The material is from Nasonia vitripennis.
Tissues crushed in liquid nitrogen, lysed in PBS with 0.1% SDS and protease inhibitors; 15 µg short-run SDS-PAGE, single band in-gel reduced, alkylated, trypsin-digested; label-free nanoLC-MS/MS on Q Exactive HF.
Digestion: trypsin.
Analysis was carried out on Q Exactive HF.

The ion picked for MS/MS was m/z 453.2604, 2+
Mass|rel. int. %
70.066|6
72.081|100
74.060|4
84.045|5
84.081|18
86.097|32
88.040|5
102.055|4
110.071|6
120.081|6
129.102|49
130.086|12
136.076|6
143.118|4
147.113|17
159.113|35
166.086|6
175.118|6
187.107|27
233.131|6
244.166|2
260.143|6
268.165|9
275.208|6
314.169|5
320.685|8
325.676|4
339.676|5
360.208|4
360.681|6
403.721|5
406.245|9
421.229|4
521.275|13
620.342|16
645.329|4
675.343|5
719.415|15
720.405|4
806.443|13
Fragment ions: y1 +K 147.113 | y2 +K 275.208 | y3 +M 406.245 | y4 +D 521.275 | y5 +V 620.342 | y6 +V 719.415 | y6^2+ 360.208 | y7 +S 806.443 | y7^2+ 403.721 | b2 +VS 187.107 | y1-18 129.102 | y1-17 130.086 | b3-18 268.165 | a2 159.113 | int. MK 260.143 | int. VVD 314.169 | imm. V 72.081 | imm. K-17 84.081 | imm. D 88.040
Match: VSVVDMKK
Estimated confidence: confident
Modified residues: none; Theoretical neutral mass: 904.5052 Da; Mass error: +1.2 ppm; Share of listed intensity explained: 73%; Backbone bonds with an ion: 7 of 7; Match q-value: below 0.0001; Source protein: Cytoplasmic aconitate hydratase (A0A7M7TAC9); Precursor neutral mass: 904.506 Da